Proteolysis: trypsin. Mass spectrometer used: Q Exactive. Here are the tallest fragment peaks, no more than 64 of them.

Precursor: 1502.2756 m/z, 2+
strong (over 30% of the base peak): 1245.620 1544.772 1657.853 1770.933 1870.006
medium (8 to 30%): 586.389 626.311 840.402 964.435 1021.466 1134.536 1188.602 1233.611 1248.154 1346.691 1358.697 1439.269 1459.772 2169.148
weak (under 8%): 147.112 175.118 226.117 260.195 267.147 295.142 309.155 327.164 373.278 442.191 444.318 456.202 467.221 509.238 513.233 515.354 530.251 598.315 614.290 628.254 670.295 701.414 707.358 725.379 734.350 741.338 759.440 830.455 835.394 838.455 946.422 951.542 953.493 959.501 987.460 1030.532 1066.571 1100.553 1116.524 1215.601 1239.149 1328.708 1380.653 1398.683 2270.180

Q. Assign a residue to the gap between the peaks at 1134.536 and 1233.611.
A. The peaks are 99.075 apart, matching valine (V) with residue mass 99.068.

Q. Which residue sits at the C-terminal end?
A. K = lysine.

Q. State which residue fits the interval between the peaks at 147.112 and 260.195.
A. The gap equals 113.083 and corresponds to leucine or isoleucine (L/I), which has a residue mass of 113.084.

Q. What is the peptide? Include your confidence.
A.
- FFVDPQTEGIVLIGEIGGTAEEDAAALIK (prob. 99%)

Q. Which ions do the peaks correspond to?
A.
147.11: y1
260.20: y2
373.28: y3
444.32: y4
515.35: y5
586.39: y6
701.41: y7
830.46: y8
959.50: y9
1030.53: y10
1188.60: y12
1245.62: y13
1358.70: y14
1544.77: y16
1657.85: y17
1770.93: y18
1870.01: y19
2169.15: y22
2270.18: y23
1248.15: y25++
295.14: b2
509.24: b4
734.35: b6
835.39: b7
964.44: b8
1021.47: b9
1134.54: b10
1233.61: b11
1346.69: b12
1459.77: b13
1239.15: y25-H2O++
946.42: b8-H2O
1116.52: b10-H2O
1215.60: b11-H2O
267.15: a2
226.12: int. PQ
309.16: int. PQT-H2O
327.16: int. PQT
442.19: int. DPQT
626.31: int. PQTEGI

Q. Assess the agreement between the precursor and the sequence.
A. Taking 1502.2817 as the calculated m/z, the error equals -4.1 ppm.

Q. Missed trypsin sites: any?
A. None.

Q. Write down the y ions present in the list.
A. y1, y2, y3, y4, y5, y6, y7, y8, y9, y10, y12, y13, y14, y16, y17, y18, y19, y22, y23 and y25.

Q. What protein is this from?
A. Succinate--CoA ligase [ADP-forming] subunit alpha-1, mitochondrial (At5g08300, P68209), residues 245 to 273; it is shared, with other genes numbering 3.